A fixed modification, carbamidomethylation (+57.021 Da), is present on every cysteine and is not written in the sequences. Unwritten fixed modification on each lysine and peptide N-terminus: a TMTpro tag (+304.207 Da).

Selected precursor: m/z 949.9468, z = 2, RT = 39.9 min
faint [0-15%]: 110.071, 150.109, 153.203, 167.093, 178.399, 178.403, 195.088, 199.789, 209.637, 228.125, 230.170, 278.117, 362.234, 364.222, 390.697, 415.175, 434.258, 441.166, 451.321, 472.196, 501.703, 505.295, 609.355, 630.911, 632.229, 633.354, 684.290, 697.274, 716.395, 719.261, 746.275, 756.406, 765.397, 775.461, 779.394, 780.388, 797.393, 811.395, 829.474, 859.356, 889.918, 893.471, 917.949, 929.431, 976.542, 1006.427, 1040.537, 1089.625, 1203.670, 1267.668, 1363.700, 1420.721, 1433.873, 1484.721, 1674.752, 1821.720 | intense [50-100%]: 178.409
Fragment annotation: 278.117 = y(2) +VC | 415.175 = y(3) +H | 472.196 = y(4) +G | 632.229 = y(5) +C | 746.275 = y(6) +N | 859.356 = y(7) +L | 1006.427 = y(8) +F | 434.258 = b(1) +E | 505.295 = b(2) +A | 633.354 = b(3) +Q | 780.388 = b(4) +M(+15.99) | 893.471 = b(5) +I | 1040.537 = b(6) +F | 1267.668 = b(8) +LN | 1484.721 = b(10) +CG | 811.395 = b(11)²⁺ +H | 716.395 = b(4)-CH4SO | 829.474 = b(5)-CH4SO | 976.542 = b(6)-CH4SO | 1089.625 = b(7)-CH4SO | 1203.670 = b(8)-CH4SO | 1363.700 = b(9)-CH4SO | 1420.721 = b(10)-CH4SO | 917.949 = prec-CH4SO²⁺ | 110.071 = immonium H
Best hit: EAQM(+15.99)IFLNCGHVC (confident, 99%)
Modifications: oxidation on M4
Molecular formula: C74[13C]7H128N20[15N]2O24S3
Error: -1.0 ppm
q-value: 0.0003
Taxon: Homo sapiens
Termini: one end was not made by the enzyme
Residues the ladder does not order: V12-C13

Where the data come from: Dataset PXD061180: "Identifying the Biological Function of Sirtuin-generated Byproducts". Organism(s): Homo sapiens. The sample: strain: HCT116; material: cell lysate; extract: soluble fraction after 48-58 °C heat gradient; multiplexed treatments: water control, O-acetyl-ADP-ribose, ADP-ribose, nicotinamide, NAD, AMP (1 mM each). The enzyme used for digestion was trypsin. The peptide ions were fragmented by HCD; the mass spectrometer was Orbitrap Fusion Lumos.